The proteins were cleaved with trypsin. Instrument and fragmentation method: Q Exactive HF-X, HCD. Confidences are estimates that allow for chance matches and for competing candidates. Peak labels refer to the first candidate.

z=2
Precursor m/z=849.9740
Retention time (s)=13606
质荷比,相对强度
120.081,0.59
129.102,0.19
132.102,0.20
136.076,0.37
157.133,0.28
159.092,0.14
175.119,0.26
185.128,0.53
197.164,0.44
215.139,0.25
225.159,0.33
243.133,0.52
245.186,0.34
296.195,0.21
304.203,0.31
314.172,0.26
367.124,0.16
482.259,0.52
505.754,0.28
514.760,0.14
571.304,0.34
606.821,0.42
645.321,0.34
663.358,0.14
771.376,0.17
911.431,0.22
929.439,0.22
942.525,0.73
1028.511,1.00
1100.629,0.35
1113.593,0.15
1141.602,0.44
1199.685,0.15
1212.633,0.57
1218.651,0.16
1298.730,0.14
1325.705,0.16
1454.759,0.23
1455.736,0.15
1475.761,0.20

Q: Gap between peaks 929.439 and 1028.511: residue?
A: Spacing 99.072 -> valine (V), residue mass 99.068.

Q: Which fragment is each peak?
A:
132.102,y1+
245.186,y2+
1100.629,y11+
771.376,b7+
929.439,b9+
1028.511,b10+
514.760,b10++
1141.602,b11+
571.304,b11++
1212.633,b12+
606.821,b12++
1325.705,b13+
663.358,b13++
1454.759,b14+
911.431,b9-H2O+
505.754,b10-H2O++
157.133,IA-CO internal
185.128,IA internal
215.139,LE-CO internal
243.133,LE internal
314.172,ALE internal
120.081,Imm-F

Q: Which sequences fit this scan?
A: RPPTFGDASVIALELL
Match probability: 99%
Next best: -

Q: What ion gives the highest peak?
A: The peak at m/z 1028.511 is b10+: the first 10 residues (RPPTFGDASV), charge 1+.